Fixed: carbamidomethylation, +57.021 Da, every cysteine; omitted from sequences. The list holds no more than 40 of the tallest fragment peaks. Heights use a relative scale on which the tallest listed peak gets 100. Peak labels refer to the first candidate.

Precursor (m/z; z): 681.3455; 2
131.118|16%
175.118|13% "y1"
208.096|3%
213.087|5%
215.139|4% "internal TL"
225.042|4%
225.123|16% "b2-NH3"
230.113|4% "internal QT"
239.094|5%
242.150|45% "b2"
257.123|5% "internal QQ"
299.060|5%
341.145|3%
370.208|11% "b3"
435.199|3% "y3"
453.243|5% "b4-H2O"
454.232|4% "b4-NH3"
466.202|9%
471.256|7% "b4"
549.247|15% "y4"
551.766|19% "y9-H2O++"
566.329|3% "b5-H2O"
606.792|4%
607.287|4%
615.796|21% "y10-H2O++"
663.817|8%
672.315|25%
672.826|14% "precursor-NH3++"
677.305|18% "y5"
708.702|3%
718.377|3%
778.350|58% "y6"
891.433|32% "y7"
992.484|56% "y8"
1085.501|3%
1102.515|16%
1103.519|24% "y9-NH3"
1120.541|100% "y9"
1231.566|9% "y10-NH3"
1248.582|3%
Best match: IQQTLTQNMER (confidence 99%)
Modifications: none
Formula: C55H96N18O20S
Calculated monoisotopic mass: 1360.6769 Da
Precursor mass error: -0.3 ppm
Matched intensity: 80%
Organism: Homo sapiens
Neutral mass: 1360.676 Da
Stretches of unproven order: I1-Q2, M9-E10

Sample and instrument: The sample was prepared from Homo sapiens. Ion dissociation was performed by HCD.